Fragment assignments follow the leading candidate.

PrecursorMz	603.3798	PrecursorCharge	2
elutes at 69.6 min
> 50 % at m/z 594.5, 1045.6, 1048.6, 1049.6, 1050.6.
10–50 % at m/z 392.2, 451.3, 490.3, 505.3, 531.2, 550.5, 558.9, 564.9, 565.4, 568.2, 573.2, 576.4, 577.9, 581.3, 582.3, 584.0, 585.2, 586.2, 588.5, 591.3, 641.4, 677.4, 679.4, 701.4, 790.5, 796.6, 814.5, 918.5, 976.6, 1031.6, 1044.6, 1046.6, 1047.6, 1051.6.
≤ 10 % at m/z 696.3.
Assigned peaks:
701.4	y6
814.5	y7 +L
392.2	b1 +[TMTpro]-S
505.3	b2 +L
576.4	b3 +A
677.4	b4 +T
790.5	b5 +L
918.5	b6 +Q
1031.6	b7 +L
796.6	y7-H2O
594.5	prec-H2O++
Proposed peptide: [TMTpro]-SLATLQLR
Estimated confidence: 99%
Alternative assignments: none
Mods: a TMTpro tag on the N-terminus
Calculated monoisotopic mass: 1204.7464 Da
Mass error: -1.1 ppm
Explained intensity: 28%
Bond coverage: 7 of 7

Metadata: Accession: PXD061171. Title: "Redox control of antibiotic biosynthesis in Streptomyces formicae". The sample is from Streptomyces formicae. Sample details: material: whole-cell biomass; medium: SFM agar; time: 5 days growth. Proteolytic enzyme: trypsin. Which instrument and fragmentation? Orbitrap Eclipse and CID. Fragment tolerance: 0.5 m/z.